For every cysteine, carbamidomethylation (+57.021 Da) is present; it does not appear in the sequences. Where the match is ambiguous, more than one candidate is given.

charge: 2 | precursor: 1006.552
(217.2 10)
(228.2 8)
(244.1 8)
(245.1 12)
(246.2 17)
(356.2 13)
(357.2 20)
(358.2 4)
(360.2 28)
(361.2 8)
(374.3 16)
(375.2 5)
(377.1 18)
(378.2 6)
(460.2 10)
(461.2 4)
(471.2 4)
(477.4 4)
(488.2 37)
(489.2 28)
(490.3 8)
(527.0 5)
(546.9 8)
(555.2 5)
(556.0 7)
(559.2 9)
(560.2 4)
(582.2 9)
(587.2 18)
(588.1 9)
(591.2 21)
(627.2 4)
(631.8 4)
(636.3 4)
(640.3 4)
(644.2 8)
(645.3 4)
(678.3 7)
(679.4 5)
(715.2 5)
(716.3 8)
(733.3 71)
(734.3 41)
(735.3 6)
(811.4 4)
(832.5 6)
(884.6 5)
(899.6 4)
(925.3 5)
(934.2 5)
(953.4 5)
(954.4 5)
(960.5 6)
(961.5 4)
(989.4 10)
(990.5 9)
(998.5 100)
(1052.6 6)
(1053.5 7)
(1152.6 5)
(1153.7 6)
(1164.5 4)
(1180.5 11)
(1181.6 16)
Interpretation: QSGQSRPLVVGAVPFDQVK
Est. probability: 99%
Elemental formula: C89H146N26O27
Calculated monoisotopic mass: 2011.0851 Da
Intensity explained: 61%
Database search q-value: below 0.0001
Protein: Isochorismate synthase DhbC (dhbC, P45744)
Position in protein: 67-85
Protein's organism: Bacillus subtilis
Observed mass: 2011.089 Da
Stretches of unproven order: Q1-S5, P7-V9, G11-A12, V18-K19
Peak annotations: 228.2 = y2-H2O | 245.1 = a3 | 246.2 = y2 | 356.2 = y3-H2O | 357.2 = y3-NH3 | 358.2 = y3-NH3+i | 374.3 = y3 | 375.2 = y3+i | 460.2 = a5 | 471.2 = b5-NH3 | 488.2 = b5 | 489.2 = y4 | 490.3 = y4+i | 627.2 = b6-NH3 | 636.3 = y5 | 644.2 = b6 | 645.3 = b6+i | 716.3 = y6-NH3 | 733.3 = y6 | 734.3 = y6+i | 832.5 = y7 | 953.4 = b9 | 960.5 = y9 | 961.5 = y9+i | 998.5 = precursor-NH3(2+) | 1052.6 = b10 | 1152.6 = a12 | 1180.5 = b12

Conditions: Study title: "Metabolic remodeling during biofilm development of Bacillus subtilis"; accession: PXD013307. Species sampled: Bacillus subtilis subsp. subtilis NCIB 3610 = ATCC 6051 = DSM 10. Sample conditions: strain: NCIB 3610; material: pellicle biofilm cells; time: 28 h. Protein digestion was performed with trypsin. The technique used to fragment the peptides was HCD. The fragment scans are low resolution (about ±0.5 m/z).